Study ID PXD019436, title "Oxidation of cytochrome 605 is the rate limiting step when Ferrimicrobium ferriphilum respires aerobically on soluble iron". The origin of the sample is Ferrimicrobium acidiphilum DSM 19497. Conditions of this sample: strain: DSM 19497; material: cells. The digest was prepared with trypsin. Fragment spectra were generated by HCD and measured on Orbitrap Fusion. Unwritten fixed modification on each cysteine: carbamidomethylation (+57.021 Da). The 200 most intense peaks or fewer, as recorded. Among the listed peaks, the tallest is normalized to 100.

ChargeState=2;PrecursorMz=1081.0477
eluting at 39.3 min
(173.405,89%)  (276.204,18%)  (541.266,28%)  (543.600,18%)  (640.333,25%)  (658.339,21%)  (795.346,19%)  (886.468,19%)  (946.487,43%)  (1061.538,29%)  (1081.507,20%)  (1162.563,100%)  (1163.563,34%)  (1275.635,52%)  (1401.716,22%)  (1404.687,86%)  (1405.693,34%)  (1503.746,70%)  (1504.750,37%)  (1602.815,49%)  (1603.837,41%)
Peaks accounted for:
mz,ion
1162.563,y10
1404.687,y12
1503.746,y13
1275.635,y11
1602.815,y14
946.487,y8
1504.750,y13 M+1
1405.693,y12 M+1
1163.563,y10 M+1
541.266,b6-H2O
640.333,b7-H2O
658.339,b7
886.468,b9
Peptide: TVGDSVVVEITN[+0.9840]GELTEEIR
Posterior probability: 90%
Mass error: +0.5 ppm
Backbone bonds with an ion: 6 of 19
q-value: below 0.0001
Protein match: Dihydrolipoyl dehydrogenase (pdhD1, A0A0D8FUU0)
Neutral mass: 2160.081 Da
Order taken from the database: T1-V6, T11-N12, G13-R20